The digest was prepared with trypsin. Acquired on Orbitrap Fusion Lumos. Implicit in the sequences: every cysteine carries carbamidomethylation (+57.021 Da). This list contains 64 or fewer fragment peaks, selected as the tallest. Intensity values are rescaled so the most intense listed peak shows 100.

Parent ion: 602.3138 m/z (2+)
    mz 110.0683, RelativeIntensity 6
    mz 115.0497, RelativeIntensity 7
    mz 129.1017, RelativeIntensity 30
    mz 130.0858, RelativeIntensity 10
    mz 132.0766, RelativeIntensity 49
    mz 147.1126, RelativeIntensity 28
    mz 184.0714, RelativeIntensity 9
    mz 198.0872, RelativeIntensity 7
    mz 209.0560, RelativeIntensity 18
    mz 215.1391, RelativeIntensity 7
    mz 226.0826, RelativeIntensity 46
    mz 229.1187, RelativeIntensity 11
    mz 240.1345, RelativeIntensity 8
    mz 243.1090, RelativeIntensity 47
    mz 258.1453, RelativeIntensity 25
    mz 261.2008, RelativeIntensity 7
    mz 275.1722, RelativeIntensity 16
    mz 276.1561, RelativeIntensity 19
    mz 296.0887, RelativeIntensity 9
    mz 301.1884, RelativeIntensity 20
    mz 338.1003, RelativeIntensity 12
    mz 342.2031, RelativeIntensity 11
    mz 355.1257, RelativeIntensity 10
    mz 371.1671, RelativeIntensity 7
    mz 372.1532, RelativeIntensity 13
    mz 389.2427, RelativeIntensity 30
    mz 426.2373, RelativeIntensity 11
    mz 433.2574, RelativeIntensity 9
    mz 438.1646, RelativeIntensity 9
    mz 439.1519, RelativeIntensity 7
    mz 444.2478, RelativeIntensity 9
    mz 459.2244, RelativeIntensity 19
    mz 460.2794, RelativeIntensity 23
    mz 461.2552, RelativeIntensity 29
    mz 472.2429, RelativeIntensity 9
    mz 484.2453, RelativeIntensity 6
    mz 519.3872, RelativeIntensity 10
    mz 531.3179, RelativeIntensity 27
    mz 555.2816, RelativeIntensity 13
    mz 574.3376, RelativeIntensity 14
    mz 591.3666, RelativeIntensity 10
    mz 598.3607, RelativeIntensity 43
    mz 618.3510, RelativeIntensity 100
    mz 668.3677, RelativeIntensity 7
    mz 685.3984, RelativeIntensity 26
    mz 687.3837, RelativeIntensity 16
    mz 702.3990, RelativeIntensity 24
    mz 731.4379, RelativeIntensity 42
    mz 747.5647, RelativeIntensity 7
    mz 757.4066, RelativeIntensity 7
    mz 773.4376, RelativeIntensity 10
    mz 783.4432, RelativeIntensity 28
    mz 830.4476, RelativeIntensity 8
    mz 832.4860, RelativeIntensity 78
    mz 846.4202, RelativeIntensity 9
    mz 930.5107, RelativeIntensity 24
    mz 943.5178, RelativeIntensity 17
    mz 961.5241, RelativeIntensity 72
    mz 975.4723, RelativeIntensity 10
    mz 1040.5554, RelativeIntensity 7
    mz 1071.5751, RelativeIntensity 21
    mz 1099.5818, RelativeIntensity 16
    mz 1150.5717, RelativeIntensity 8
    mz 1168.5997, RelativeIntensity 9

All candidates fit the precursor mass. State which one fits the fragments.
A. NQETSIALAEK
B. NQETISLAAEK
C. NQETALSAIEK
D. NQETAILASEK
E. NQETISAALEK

NQETISAALEK, option E. b and y ions matched in the spectrum: 9 for A, 9 for B, 9 for C, 7 for D and 11 for E.

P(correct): 0.99
Marked peaks: 147.1126 -> y1 +K | 276.1561 -> y2 +E | 389.2427 -> y3 +L | 460.2794 -> y4 +A | 531.3179 -> y5 +A | 618.3510 -> y6 +S | 731.4379 -> y7 +I | 832.4860 -> y8 +T | 961.5241 -> y9 +E | 243.1090 -> b2 +NQ | 372.1532 -> b3 +E | 129.1017 -> y1-18 | 130.0858 -> y1-17 | 258.1453 -> y2-18 | 943.5178 -> y9-18 | 1071.5751 -> y10-18 | 226.0826 -> b2-17 | 355.1257 -> b3-17 | 215.1391 -> int. TI | 472.2429 -> int. QETI